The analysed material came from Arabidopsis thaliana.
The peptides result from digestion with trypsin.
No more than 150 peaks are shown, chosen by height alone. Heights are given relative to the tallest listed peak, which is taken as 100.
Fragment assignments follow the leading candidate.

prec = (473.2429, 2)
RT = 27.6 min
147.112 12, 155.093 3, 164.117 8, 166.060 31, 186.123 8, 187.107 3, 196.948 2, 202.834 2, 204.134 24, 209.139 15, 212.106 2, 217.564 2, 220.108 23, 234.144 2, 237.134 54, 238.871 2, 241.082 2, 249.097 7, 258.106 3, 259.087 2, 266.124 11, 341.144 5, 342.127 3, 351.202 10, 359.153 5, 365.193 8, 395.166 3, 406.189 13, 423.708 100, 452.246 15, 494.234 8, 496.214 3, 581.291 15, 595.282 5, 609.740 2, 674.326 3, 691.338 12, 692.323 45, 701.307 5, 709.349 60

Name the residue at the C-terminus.
K (lysine).

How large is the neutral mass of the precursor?
944.471 Da, i.e. (m/z − 1.00728) × 2.

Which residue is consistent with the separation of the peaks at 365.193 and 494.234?
It works out to 129.041, which fits glutamate (E) (residue mass 129.043).

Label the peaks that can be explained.
147.112 y(1), 204.134 y(2), 351.202 y(3), 452.246 y(4), 581.291 y(5), 709.349 y(6), 423.708 y(7)^2, 237.134 b(2), 365.193 b(3), 494.234 b(4), 595.282 b(5), 186.123 y(2)-18, 187.107 y(2)-17, 691.338 y(6)-18, 692.323 y(6)-17, 209.139 a(2), 258.106 internal-QE, 266.124 internal-HQ, 341.144 internal-QET-18, 359.153 internal-QET, 395.166 internal-HQE, 496.214 internal-HQET

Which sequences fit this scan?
{"VHQETFGK": "99%"}

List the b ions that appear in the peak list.
b2, b3, b4 and b5.

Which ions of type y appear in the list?
y1, y2, y3, y4, y5, y6 and y7.